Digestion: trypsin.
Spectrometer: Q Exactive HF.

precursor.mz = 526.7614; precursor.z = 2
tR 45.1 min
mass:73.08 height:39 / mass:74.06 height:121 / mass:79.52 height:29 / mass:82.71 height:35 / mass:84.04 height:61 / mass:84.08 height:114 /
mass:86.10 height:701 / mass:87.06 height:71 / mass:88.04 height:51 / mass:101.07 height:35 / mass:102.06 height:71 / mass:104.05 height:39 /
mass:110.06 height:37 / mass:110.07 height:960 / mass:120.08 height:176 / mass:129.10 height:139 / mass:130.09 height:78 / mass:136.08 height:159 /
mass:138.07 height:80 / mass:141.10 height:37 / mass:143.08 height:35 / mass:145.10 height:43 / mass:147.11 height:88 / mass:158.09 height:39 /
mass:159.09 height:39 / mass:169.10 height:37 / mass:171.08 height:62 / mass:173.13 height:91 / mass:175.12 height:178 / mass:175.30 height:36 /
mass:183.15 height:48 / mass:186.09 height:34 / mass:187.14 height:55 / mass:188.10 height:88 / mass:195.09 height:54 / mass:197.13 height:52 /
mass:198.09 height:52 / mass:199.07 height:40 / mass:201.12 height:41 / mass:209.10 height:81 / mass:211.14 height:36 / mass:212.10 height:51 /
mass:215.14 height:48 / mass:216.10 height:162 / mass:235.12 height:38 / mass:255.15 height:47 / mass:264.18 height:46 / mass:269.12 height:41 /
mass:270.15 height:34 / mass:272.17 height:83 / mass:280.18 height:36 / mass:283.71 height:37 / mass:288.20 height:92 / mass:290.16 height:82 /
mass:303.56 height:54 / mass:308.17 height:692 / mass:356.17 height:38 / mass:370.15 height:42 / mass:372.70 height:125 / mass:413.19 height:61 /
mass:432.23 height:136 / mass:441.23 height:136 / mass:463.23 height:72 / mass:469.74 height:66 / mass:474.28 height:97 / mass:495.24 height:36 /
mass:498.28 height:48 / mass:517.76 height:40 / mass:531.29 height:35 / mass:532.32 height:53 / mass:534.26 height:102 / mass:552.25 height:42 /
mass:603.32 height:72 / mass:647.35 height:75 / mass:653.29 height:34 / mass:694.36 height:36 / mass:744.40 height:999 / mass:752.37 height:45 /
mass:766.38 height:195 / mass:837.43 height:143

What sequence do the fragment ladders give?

The precursor, m/z 526.7614 with charge state 2+, has neutral mass 1051.508 Da.

y series, C-terminal end first, starting from the mass of water plus a proton (19.018):
y1 175.12: +156.10 = R
y2 288.20: +113.08 = L/I
y3 474.28: +186.08 = W
y4 603.32: +129.04 = E
y5 766.38: +163.06 = Y
y6 837.43: +71.05 = A
The last y ion falls 215.09 short of MH+, which corresponds to a gap that may be N + T, or Q + S (this step gives no order)

Together the steps give (215.09 Da)AYEWLR, with each open stretch written as its mass. Any L could be I.

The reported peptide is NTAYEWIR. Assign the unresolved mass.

- NT: calculated 215.091, observed 215.09
Peptide mass: 1051.509 Da (calculated).

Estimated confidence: confident
Annotated peaks: 74.06 immonium T; 84.04 immonium E-H2O; 86.10 immonium L/I; 87.06 a(1); 102.06 immonium E; 136.08 immonium Y; 158.09 y(1)-NH3; 159.09 immonium W; 175.12 y(1); 188.10 a(2); 198.09 b(2)-H2O; 199.07 b(2)-NH3; 216.10 b(2); 269.12 b(3)-H2O; 288.20 y(2); 469.74 y(7)^2; 474.28 y(3); 517.76 parent-H2O^2; 603.32 y(4); 766.38 y(5); 837.43 y(6)